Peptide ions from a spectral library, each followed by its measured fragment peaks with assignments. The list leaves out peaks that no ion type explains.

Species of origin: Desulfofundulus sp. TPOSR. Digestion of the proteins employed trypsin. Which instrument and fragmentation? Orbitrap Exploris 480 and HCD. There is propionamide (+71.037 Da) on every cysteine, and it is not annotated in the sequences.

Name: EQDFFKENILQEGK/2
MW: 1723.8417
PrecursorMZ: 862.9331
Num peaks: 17
120.081 23 imm F
129.103 46 y1-H2O
204.135 54 y2
240.100 27 b2-H2O
242.151 55 internal LQ
315.169 25 y3-H2O
333.178 41 y3
355.125 50 b3-H2O
444.209 23 y4-NH3
461.238 34 y4
574.323 39 y5
734.382 25 y12^2
853.928 100 precursor-H2O^2
930.492 46 y8
1058.587 45 y9
1205.661 37 y10
1467.766 21 y12
ID confidence: very high

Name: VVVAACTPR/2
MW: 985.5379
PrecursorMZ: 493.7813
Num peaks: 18
143.118 7 internal VA-CO
171.113 9 internal VA
171.150 60 a2
175.119 9 y1
199.145 48 b2
200.146 5 b2 M+1
242.149 3 internal VAA
255.146 4 y2-NH3
272.172 5 y2
298.215 10 b3
309.656 3 y5^2
373.220 3 y3
394.706 3 y7^2
547.267 16 y4
618.306 40 y5
689.343 73 y6
788.411 100 y7
887.470 6 y8
ID confidence: very high

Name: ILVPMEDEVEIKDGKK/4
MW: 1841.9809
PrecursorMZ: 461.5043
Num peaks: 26
102.055 39 imm E
104.053 34 imm M
129.103 100 y1-H2O
130.087 9 y1-NH3
147.113 16 y1
199.181 17 a2
217.083 7 internal ED-CO
227.176 30 b2
242.187 10 internal IK
245.078 18 internal ED
326.246 15 b3
332.232 9 y3
400.242 8 y7-H2O^2
423.297 22 b4
447.258 10 y4
458.778 17 y8^2
506.590 10 y13^3
514.294 11 y9-H2O^2
523.301 11 y9^2
575.354 15 y5
580.813 25 y10^2
636.331 23 y11-H2O^2
645.336 12 y11^2
670.423 8 y6-H2O
688.439 17 y6
817.476 23 y7
ID confidence: very high